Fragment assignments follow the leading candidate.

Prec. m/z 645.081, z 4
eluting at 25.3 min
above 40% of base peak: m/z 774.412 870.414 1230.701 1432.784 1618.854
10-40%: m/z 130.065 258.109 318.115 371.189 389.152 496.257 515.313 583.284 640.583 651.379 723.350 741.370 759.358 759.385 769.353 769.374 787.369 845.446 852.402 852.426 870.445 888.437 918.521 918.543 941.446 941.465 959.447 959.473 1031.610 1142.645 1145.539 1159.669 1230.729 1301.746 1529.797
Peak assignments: 258.109 -> internal AAD | 318.115 -> internal ADM | 389.152 -> internal AADM | 496.257 -> b4-18 | 583.284 -> b5-18 | 640.583 -> p-18^4 | 651.379 -> y11^2 | 759.385 -> a6 | 769.353 -> b6-18 | 774.412 -> y13^2 | 787.369 -> b6 | 845.446 -> y15^2 | 870.414 -> b7-18 | 888.437 -> b7 | 918.521 -> y7 | 941.446 -> b8-18 | 959.447 -> b8 | 1031.610 -> y8 | 1142.645 -> y9-17 | 1145.539 -> b10 | 1159.669 -> y9 | 1230.701 -> y10 | 1301.746 -> y11 | 1432.784 -> y12 | 1529.797 -> y13-18 | 1618.854 -> y14
Proposed peptides:
- EDLRSWTAADMAAQITKRKWEA [90%]
Formula: C112H177N33O35S
Theoretical neutral mass: 2576.2806 Da
Explained intensity: 71%
Bond coverage: 10 of 21

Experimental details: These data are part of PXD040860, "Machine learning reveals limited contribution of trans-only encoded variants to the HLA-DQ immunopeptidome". The sample was prepared from Homo sapiens. The sample: run type: fraction series; strain: IHW09060; material: HLA-homozygous B lymphoblastoid cells; medium: RPMI with 15% fetal bovine serum and sodium pyruvate; extract: HLA-DQ-bound peptides (SPVL3 antibody affinity eluate); fraction: RP-HPLC fraction 23. No protease was added before measurement. Mass spectrometer used: TripleTOF 5600.